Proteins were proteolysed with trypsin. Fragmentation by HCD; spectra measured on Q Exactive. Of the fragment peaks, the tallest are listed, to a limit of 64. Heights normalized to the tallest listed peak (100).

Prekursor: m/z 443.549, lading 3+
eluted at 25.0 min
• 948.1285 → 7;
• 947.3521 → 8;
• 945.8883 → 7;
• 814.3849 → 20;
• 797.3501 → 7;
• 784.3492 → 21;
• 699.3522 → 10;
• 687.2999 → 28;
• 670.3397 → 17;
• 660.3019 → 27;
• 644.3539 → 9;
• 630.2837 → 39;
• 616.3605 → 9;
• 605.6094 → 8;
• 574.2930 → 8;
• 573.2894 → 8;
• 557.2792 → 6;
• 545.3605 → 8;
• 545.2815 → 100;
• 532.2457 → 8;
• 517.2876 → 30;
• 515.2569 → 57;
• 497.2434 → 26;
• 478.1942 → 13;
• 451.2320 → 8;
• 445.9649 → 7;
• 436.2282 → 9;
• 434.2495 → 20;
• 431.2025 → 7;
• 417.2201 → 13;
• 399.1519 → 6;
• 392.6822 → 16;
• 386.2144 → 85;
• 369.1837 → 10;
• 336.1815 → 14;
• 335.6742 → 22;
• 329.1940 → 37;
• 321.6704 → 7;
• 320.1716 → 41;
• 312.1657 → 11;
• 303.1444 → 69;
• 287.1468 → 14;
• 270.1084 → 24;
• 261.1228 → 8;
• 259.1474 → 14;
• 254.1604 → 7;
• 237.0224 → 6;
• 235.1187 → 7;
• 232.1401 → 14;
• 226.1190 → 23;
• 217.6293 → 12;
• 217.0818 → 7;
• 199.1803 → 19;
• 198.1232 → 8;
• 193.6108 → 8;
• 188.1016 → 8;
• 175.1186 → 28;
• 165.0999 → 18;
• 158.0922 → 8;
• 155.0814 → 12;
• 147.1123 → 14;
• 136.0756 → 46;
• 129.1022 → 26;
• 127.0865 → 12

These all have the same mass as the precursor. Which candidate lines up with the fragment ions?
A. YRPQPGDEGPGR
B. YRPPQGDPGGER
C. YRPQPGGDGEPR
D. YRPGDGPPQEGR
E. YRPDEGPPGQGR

Final answer: A, YRPQPGDEGPGR. The b and y ions that match come to 16 for A, 9 for B, 10 for C, 4 for D and 5 for E.

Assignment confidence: 99%
Assignments:
127.0865	internal PG-CO
136.0756	Imm-Y
155.0814	internal PG
158.0922	y1-NH3
165.0999	y3++
175.1186	y1
193.6108	y4++
198.1232	internal PQ-CO
226.1190	internal PQ
232.1401	y2
254.1604	internal RP
270.1084	internal PGD
303.1444	b2-NH3
312.1657	y3-NH3
320.1716	b2
321.6704	b5++
329.1940	y3
369.1837	y4-NH3
386.2144	y4
392.6822	y8++
399.1519	internal PGDE
417.2201	b3
497.2434	y5-H2O
515.2569	y5
517.2876	a4
545.2815	b4
630.2837	y6
687.2999	y7
699.3522	b6
797.3501	b7-NH3
814.3849	b7